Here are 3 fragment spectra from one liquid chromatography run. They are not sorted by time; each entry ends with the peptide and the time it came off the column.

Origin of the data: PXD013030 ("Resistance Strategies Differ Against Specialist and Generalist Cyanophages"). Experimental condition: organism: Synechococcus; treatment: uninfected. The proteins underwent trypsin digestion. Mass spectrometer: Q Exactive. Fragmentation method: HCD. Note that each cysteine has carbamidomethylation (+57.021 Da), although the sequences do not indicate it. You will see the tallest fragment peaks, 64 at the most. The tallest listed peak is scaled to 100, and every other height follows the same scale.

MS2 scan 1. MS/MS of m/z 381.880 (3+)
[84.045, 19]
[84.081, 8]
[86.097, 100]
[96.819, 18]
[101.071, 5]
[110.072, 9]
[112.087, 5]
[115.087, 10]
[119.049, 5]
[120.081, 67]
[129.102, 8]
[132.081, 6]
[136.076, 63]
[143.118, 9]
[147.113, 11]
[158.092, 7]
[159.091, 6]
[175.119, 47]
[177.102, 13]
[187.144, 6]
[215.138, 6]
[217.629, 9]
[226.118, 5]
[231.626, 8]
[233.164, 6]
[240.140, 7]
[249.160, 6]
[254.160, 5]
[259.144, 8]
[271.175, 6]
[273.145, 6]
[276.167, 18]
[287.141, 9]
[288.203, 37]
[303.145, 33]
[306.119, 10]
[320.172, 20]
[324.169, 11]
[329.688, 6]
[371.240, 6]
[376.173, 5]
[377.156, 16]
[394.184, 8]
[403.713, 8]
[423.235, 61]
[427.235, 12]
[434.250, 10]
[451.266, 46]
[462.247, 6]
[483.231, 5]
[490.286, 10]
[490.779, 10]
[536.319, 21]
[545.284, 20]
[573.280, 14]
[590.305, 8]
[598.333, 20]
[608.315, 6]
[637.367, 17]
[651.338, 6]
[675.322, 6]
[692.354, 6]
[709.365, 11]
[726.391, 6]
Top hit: QGHALTLFTR, confident, 99%
Annotated peaks: 84.05 [imm(Q-NH3)]; 86.10 [imm(L/I)]; 101.07 [a1]; 110.07 [imm(H)]; 112.09 [imm(R-NH3)]; 120.08 [imm(F)]; 158.09 [a2]; 175.12 [y1]; 187.14 [internal LT-CO]; 215.14 [internal LT]; 276.17 [y2]; 306.12 [b3-NH3]; 376.17 [b4-H2O]; 377.16 [b4-NH3]; 394.18 [b4]; 423.24 [y3]; 536.32 [y4]; 590.31 [b6-H2O]; 608.32 [b6]; 637.37 [y5]
Eluted at 107.4 min

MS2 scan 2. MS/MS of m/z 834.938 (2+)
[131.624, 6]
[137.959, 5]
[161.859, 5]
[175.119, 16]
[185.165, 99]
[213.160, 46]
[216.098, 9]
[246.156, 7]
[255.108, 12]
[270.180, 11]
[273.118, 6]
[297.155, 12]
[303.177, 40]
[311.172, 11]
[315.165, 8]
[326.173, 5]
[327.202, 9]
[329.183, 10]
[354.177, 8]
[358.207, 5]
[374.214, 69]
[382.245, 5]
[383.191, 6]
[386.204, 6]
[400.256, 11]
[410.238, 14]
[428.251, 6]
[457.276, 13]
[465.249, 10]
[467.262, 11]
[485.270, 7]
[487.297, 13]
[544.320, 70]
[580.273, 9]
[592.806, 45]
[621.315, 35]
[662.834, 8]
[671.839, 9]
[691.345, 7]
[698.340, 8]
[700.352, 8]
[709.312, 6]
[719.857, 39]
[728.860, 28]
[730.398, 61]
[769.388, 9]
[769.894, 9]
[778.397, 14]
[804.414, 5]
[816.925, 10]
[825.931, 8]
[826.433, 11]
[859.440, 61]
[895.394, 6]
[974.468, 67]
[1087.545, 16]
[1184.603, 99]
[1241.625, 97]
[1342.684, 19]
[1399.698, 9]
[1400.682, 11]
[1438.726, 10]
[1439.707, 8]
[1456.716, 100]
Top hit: IVGGTGPLDEWGIAGAR, confident, 99%
Annotated peaks: 175.12 [y1]; 185.17 [a2]; 213.16 [b2]; 216.10 [internal GGT]; 246.16 [y2]; 270.18 [b3]; 273.12 [internal GGTG]; 303.18 [y3]; 315.17 [internal VGGT]; 326.17 [internal PLD]; 327.20 [b4]; 374.21 [y4]; 383.19 [internal GPLD]; 400.26 [a5]; 410.24 [b5-H2O]; 428.25 [b5]; 457.28 [a6]; 467.26 [b6-H2O]; 485.27 [b6]; 487.30 [y5]; 544.32 [y6]; 592.81 [y11++]; 621.32 [y12++]; 662.83 [y13-H2O++]; 671.84 [y13++]; 691.35 [y14-H2O++]; 700.35 [y14++]; 719.86 [y15-H2O++]; 728.86 [y15++]; 730.40 [y7]; 769.39 [y16-H2O++]; 769.89 [y16-H2O++ iso1]; 778.40 [y16++]; 825.93 [precursor-H2O++]; 826.43 [precursor-H2O++ iso1]; 859.44 [y8]; 974.47 [y9]; 1087.55 [y10]; 1184.60 [y11]; 1241.63 [y12]; 1342.68 [y13]; 1399.70 [y14]; 1456.72 [y15]
Eluted at 172.1 min

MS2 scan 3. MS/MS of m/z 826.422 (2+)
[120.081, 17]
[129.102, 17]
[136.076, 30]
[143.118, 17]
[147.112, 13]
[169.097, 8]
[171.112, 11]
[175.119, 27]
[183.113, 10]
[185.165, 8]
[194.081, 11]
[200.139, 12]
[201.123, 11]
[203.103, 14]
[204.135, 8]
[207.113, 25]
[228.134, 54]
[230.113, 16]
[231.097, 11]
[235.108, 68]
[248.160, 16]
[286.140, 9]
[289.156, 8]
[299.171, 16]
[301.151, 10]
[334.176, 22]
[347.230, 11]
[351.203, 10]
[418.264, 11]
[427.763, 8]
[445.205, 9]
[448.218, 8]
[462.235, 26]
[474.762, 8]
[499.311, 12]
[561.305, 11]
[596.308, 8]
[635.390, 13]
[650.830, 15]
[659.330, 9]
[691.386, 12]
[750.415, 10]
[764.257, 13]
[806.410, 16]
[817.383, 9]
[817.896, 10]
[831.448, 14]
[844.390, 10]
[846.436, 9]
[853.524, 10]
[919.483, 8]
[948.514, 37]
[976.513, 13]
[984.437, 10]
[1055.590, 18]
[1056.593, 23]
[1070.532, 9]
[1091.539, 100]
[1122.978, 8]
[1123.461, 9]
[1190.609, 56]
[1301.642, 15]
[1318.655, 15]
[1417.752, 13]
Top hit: YAVQVN[Deamidated]GLDCLAVTK, confident, 99%
Annotated peaks: 129.10 [y1-H2O]; 136.08 [imm(Y)]; 143.12 [internal AV-CO]; 147.11 [y1]; 171.11 [internal AV]; 183.11 [internal VT-H2O]; 200.14 [internal VQ-CO]; 201.12 [internal VT]; 207.11 [a2]; 228.13 [internal VQ]; 235.11 [b2]; 248.16 [y2]; 286.14 [internal N[Deamidated]GL]; 299.17 [internal AVQ]; 334.18 [b3]; 347.23 [y3]; 418.26 [y4]; 445.21 [b4-NH3]; 462.24 [b4]; 561.31 [b5]; 650.83 [y12-H2O++]; 691.39 [y6]; 806.41 [y7]; 817.90 [precursor-NH3++]; 846.44 [b8]; 919.48 [y8]; 976.51 [y9]; 1091.54 [y10]; 1190.61 [y11]; 1301.64 [y12-NH3]; 1318.66 [y12]; 1417.75 [y13]
Eluted at 155.5 min